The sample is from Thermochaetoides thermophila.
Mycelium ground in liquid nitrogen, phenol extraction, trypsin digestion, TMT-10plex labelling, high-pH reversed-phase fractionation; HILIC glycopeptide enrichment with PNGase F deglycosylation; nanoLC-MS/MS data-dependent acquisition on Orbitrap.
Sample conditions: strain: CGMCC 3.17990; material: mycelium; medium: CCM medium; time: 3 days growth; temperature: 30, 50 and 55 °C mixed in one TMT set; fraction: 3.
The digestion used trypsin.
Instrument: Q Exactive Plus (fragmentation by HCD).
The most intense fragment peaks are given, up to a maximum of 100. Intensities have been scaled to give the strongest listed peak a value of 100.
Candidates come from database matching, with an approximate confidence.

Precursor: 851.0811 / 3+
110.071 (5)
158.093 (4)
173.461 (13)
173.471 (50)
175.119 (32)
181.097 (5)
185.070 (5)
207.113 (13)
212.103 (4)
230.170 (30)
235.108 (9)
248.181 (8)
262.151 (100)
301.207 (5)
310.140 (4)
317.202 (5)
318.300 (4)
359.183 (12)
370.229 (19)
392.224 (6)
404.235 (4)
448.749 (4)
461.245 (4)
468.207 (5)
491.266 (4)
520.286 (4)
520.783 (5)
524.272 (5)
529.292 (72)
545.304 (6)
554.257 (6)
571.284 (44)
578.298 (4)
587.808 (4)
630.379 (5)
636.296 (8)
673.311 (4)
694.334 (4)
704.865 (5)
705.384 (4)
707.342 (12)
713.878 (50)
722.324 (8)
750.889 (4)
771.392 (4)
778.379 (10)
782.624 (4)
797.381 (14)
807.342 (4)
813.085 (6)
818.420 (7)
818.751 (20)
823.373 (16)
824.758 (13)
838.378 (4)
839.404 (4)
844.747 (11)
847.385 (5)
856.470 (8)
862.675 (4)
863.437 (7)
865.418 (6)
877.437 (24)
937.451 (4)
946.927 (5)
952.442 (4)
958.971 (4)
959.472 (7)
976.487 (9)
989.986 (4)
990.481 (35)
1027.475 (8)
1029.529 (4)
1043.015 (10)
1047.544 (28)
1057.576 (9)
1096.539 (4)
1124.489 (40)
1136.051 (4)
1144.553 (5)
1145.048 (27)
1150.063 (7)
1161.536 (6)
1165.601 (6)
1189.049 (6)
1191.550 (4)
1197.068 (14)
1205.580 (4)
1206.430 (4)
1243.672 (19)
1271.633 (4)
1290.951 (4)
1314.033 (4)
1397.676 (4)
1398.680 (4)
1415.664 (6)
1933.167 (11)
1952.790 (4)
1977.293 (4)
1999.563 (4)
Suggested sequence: (tmt)-SSSSEASSGN(deam)SQGK(tmt)PEPPDSR via the M+1 peak, probability 0.90
PTMs: a TMT 6/10/11-plex tag on the N-terminus, deamidation on N10 and a TMT 6/10/11-plex tag on K14 | Molecular formula: C97[13C]8H170N28[15N]2O43 | Theoretical neutral mass: 2549.2247 Da | Bond coverage: 14 of 20 | Species: Chaetomium thermophilum | Order taken from the database: S11-K14, P15-E16, P17-D19
Assignments:
  158.093 y1-NH3
  175.119 y1
  230.170 whole tag
  262.151 y2
  310.140 int. PPD
  317.202 b1
  404.235 b2
  491.266 b3
  554.257 y5-NH3
  571.284 y5
  578.298 b4
  630.379 int. SQGK(tmt)
  707.342 b5
  713.878 y11++
  771.392 y12++
  778.379 b6
  797.381 y7
  844.747 parent-H2O+++
  865.418 b7
  877.437 b14++
  952.442 b8
  990.481 b16++
  1124.489 b10
  1136.051 b19-H2O++
  1145.048 b19++